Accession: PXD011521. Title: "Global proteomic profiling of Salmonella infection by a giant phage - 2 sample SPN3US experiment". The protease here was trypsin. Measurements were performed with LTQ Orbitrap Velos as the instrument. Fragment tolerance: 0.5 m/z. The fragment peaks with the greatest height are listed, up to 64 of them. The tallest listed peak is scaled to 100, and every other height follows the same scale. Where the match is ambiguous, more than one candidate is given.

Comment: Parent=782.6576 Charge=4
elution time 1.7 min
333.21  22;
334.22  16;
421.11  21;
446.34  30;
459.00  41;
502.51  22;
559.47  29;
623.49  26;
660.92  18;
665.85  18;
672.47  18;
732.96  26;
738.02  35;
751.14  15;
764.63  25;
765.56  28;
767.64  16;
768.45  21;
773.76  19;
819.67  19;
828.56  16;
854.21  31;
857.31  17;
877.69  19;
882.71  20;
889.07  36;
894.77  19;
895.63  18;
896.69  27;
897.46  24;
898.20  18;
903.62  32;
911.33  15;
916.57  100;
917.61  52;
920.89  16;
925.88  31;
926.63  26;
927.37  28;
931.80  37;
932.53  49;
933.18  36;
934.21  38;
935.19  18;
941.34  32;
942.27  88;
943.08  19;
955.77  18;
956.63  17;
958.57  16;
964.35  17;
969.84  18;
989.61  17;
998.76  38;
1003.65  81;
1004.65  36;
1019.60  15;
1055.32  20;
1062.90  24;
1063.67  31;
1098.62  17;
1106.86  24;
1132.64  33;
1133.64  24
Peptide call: GYLSPYFINKP(ox)ETGAVELESPFILLADK, 0.65; something unlisted, 0.35
Neutral mass: 3126.601 Da
Assigned peaks: y8 = 916.57, b17(2+) = 942.27, y9 = 1003.65, y8 iso1 = 917.61, y25(3+) = 932.53, y8(2+) = 459.00, b18(2+) = 998.76, b17-H2O(2+) = 933.18, y9 iso1 = 1004.65, y10 = 1132.64, y4 = 446.34, y5 = 559.47, y11(2+) = 623.49, b20(2+) = 1106.86, y10 iso1 = 1133.64, y9(2+) = 502.51, y3 = 333.21, b16(2+) = 877.69, y7 or b15-NH3(2+) = 819.67, y6 = 672.47, b18-H2O(2+) = 989.61